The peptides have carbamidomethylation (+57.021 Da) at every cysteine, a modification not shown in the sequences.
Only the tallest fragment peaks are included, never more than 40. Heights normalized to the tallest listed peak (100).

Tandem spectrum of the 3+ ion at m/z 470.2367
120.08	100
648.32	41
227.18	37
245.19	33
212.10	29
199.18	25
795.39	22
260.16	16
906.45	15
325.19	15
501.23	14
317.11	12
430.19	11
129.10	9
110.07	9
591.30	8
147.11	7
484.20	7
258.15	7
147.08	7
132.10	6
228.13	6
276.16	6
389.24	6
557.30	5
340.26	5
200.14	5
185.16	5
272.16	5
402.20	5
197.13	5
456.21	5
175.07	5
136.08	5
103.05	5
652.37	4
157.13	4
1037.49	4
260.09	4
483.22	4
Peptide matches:
1. DSNLALFGSDLEK | very strong, 99%
Molecular formula: C61H97N15O23
Calculated mass: 1407.6882 Da
Backbone bonds with an ion: 9 of 12
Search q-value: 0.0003
Observed mass: 1407.688 Da
Stretches of unproven order: D1-N3, S9-D10
Peak assignments:
120.08,imm(F)
648.32,y6
795.39,y7
501.23,b5
317.11,b3
430.19,b4
129.10,y1-H2O
591.30,y5
147.11,y1
484.20,b5-NH3
258.15,y2-H2O
228.13,internal-NL
276.16,y2
389.24,y3
200.14,internal-NL-CO
402.20,a4
175.07,a2
260.09,internal-GSD
483.22,b5-H2O

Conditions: The sample originates from Nematostella vectensis. Protein digestion was performed with trypsin. MS used: Q Exactive. Fragment peaks have been charge-reduced to 1+ wherever their charge could be determined.